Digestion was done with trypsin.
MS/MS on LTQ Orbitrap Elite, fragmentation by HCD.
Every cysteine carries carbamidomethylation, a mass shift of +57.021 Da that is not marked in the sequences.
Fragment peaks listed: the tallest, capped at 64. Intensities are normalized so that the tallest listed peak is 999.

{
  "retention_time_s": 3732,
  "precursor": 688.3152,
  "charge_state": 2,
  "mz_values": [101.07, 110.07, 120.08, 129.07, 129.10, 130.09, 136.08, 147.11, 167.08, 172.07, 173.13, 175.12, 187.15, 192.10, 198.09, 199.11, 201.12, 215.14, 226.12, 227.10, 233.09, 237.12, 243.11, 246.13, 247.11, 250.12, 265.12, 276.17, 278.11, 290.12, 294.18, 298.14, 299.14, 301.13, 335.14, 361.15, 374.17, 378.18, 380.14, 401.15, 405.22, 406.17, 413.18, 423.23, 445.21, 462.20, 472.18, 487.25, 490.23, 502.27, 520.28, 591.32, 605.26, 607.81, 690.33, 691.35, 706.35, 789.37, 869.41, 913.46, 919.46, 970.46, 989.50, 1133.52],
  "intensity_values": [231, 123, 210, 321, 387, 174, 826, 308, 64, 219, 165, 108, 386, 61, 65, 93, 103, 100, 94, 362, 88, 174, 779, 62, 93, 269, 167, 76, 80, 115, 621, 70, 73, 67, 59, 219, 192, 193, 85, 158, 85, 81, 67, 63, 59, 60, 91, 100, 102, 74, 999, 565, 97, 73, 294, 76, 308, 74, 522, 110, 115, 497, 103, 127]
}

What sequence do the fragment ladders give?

Precursor m/z 688.3152 at 2+ works out to 1374.616 Da neutral mass.

y ions read from the C-terminal end; the starting point is water plus a proton (19.018):
y1 147.11: +128.09 = K
y2 294.18: +147.07 = F
y3 423.23: +129.05 = E
y4 520.28: +97.05 = P
y5 591.32: +71.04 = A
y6 706.35: +115.03 = D
y7 869.41: +163.06 = Y
y8 970.46: +101.05 = T
y9 1133.52: +163.06 = Y
Interval from the last y ion to the full peptide (MH+): 242.10 = possibly N + Q

Reading from the N-terminal end, the b series starts at a proton (1.007):
b? 129.07: +128.06 = possibly Q, or A + G
b? 243.11: +114.04 = N
b? 406.17: +163.06 = Y

Reading, N- to C-terminus: <128.06>NYTYDAPEFK (unresolved stretches are given as masses).

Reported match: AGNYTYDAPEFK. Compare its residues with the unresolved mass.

The gap of 128.06 is AG, calculated 128.059.
Total: 1374.609 Da calculated, 1374.616 Da from the precursor.

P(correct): 99%
Explained peaks: 520.28 y4 | 136.08 Imm-Y | 243.11 b3 | 294.18 y2 | 591.32 y5 | 869.41 y7 | 970.46 y8 | 129.10 y1-18 | 227.10 internal PE | 129.07 b2 | 147.11 y1 | 706.35 y6 | 250.12 internal NY-28 | 101.07 a2 | 172.07 internal GN | 120.08 Imm-F | 378.18 a4 | 374.17 internal PEF | 130.09 y1-17 | 237.12 internal YT-28 | 265.12 internal YT | 1133.52 y9 | 199.11 internal PE-28 | 247.11 internal YT-18 | 380.14 internal TYD | 405.22 y3-18 | 406.17 b4 | 278.11 internal NY | 276.17 y2-18 | 502.27 y4-18 | 298.14 internal APE | 423.23 y3 | 335.14 internal GNY | 445.21 internal APEF